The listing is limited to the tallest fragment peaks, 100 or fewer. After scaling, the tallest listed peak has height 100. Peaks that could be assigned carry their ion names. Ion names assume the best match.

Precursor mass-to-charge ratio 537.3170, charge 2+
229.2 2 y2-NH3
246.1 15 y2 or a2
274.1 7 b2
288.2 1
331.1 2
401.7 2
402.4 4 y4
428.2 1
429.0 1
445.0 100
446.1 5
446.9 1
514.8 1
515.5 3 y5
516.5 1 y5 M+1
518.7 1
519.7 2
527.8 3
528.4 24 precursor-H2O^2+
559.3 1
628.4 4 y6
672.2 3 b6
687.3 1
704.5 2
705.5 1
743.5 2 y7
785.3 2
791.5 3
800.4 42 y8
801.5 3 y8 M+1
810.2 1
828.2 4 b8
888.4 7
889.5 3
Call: C(+57.02)IGDLIGVVK (prob. 99%)
PTMs: carbamidomethylation on C1 | Elemental formula: C47H84N12O14S | Calculated monoisotopic mass: 1072.5951 Da | Intensity explained: 45% | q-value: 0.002 | Neutral mass: 1072.619 Da | Residues the ladder does not order: C1-I2, G7-V8, V9-K10

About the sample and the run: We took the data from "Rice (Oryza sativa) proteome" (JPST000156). Taxon: Oryza sativa. Shotgun proteogenomics of undifferentiated cultured rice cells to build a proteome database that maps peptides to the rice genome and finds novel gene features. Tryptic digests were analysed unfractionated or after strong cation exchange or isoelectric focusing fractionation. The digesting enzyme was trypsin. Instrument used: LTQ Orbitrap. MS2 resolution: low (0.5 m/z tolerance).